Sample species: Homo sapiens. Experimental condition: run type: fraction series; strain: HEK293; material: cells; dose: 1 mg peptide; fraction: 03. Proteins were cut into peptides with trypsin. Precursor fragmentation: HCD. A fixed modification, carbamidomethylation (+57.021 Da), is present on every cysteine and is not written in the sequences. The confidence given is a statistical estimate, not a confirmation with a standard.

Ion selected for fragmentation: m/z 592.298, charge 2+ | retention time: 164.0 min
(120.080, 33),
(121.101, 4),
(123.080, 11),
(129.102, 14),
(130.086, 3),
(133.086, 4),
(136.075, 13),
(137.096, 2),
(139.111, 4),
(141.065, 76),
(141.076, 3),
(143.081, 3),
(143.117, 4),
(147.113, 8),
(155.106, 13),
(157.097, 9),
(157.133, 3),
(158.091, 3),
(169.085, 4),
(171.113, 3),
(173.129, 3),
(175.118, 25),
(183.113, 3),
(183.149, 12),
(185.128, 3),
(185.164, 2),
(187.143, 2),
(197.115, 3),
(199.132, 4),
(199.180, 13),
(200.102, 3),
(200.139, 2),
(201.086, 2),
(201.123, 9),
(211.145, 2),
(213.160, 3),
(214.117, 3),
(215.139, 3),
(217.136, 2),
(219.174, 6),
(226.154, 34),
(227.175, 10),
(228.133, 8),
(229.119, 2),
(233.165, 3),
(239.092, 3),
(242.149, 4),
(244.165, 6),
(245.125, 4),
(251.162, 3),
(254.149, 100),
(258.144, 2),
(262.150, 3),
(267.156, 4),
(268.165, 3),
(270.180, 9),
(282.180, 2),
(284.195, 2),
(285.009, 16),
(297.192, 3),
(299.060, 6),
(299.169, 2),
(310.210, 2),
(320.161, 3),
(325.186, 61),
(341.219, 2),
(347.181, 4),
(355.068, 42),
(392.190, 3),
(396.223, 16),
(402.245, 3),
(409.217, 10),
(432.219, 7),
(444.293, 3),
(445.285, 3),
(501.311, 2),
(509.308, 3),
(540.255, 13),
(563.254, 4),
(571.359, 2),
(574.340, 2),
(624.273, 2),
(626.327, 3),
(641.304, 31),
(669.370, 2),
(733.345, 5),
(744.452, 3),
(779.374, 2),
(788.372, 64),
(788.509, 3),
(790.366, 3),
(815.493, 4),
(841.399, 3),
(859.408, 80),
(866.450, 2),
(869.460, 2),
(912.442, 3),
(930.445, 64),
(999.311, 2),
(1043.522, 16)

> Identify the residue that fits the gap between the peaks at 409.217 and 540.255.
Subtraction gives 131.038, which matches the residue mass of methionine (M) (131.040).

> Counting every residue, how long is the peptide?
It contains 10 residues.

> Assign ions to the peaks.
  175.118 y1
  262.150 y2
  409.217 y3
  540.255 y4
  641.304 y5
  788.372 y6
  859.408 y7
  930.445 y8
  1043.522 y9
  141.065 b1
  254.149 b2
  325.186 b3
  396.223 b4
  158.091 y1-17
  245.125 y2-17
  392.190 y3-17
  624.273 y5-17
  841.399 y7-18
  912.442 y8-18
  626.327 b6-18
  226.154 a2
  297.192 a3
  143.081 int. AA
  157.133 int. LA-28
  185.128 int. LA
  320.161 int. AFT
  120.080 immonium F

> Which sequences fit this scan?
(carb)-PLAAFTMFSR 0.99